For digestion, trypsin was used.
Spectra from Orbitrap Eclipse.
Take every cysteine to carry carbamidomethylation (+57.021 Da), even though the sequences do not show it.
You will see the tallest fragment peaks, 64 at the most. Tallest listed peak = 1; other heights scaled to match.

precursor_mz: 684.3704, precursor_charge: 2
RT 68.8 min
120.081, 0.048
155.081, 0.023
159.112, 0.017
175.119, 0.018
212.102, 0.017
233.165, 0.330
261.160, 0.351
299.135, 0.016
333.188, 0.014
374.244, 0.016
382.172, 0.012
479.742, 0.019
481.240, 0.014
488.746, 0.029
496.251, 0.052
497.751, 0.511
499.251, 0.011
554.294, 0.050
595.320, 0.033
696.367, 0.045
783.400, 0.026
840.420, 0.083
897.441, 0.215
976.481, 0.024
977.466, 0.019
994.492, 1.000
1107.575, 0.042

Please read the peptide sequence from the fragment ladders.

The neutral mass calculated from the precursor m/z 684.3704 and charge 2+ is 1366.726 Da.

y fragments, read from the C-terminus, starting with one water and one proton (19.018):
y1 175.119: +156.101 = R
y3 333.188: +158.069 = maybe A + S, or G + T; order not shown
y4 496.251: +163.063 = Y
y5 595.320: +99.069 = V
y6 696.367: +101.047 = T
y7 783.400: +87.033 = S
y8 840.420: +57.020 = G
y9 897.441: +57.021 = G
y10 994.492: +97.051 = P
y11 1107.575: +113.083 = L/I
The gap from the last y ion to the whole peptide (MH+) is 260.16, which corresponds to maybe F + L/I; order not shown

b series, reading in from the N-terminus, initial value a proton (1.007):
b2 261.160: +260.153 = maybe F + L/I; order not shown
b3 374.244: +113.084 = L/I

These singly charged ions give only part of the sequence: <gap 260.153>LPGGSTVY<gap 158.069>R. L stands for leucine or isoleucine, which have the same mass.

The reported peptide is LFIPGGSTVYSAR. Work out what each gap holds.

- LF: calculated 260.152, observed 260.153
- SA: calculated 158.069, observed 158.069
Its calculated mass is 1366.725 Da, and the precursor gives 1366.726.

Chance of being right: 0.99
Fragment matches: y1 175.119; y3 333.188; y4 496.251; y5 595.320; y6 696.367; y7 783.400; y8 840.420; y9 897.441; y10 994.492; y10²⁺ 497.751; y11 1107.575; y11²⁺ 554.294; b2 261.160; b3 374.244; y10-H2O 976.481; y10-NH3 977.466; y10-H2O²⁺ 488.746; a2 233.165; int. PG 155.081; int. PGG 212.102; int. PGGS 299.135; int. PGGSTV 499.251; imm. F 120.081